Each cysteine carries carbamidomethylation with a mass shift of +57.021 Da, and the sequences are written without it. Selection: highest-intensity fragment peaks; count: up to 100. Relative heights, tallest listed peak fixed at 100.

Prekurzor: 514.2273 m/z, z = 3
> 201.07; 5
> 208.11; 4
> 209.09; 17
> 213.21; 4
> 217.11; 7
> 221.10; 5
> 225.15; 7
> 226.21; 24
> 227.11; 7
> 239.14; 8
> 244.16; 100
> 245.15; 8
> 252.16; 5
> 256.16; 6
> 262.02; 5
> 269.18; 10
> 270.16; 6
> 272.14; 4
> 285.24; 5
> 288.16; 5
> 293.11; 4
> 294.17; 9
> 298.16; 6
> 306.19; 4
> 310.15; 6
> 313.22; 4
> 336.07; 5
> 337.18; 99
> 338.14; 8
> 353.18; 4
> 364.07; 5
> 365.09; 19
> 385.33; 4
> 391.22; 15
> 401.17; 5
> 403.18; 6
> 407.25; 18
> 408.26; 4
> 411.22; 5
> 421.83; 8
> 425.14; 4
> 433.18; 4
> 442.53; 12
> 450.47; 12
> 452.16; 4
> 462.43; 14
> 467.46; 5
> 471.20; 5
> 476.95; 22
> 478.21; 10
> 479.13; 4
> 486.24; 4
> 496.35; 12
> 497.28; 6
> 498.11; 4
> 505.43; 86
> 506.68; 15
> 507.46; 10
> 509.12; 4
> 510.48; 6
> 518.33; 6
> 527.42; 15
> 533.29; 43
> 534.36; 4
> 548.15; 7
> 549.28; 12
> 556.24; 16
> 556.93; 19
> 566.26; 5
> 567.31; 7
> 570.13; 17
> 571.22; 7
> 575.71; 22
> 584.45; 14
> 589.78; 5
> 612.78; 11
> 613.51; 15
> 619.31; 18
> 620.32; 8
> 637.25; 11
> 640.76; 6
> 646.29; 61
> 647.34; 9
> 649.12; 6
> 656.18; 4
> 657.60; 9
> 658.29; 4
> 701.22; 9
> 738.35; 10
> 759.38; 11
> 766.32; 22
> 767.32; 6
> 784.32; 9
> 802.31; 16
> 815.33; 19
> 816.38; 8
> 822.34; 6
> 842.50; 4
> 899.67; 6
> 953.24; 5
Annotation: 306.19 = y2 +MR, 407.25 = y3 +T, 570.13 = y4 +Y, 701.22 = y5 +M, 815.33 = y6 +N, 476.95 = y7(2+) +H, 527.42 = y8(2+) +T, 584.45 = y9(2+) +N, 209.09 = b2-18, 816.38 = y6 iso1
Best hit: EPFNTHNMYTMR
Certainty: 0.90
Other possibilities: none
PTMs: none
Monoisotopic mass: 1539.6599 Da
Mass error: +0.1 ppm
Share of listed intensity explained: 12%
Measured neutral mass: 1539.660 Da

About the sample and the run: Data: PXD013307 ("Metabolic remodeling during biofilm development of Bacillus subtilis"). The sample is from Bacillus subtilis subsp. subtilis NCIB 3610 = ATCC 6051 = DSM 10. The proteins were cleaved with trypsin. Tandem mass spectra were obtained by HCD. Fragment tolerance: 0.5 m/z.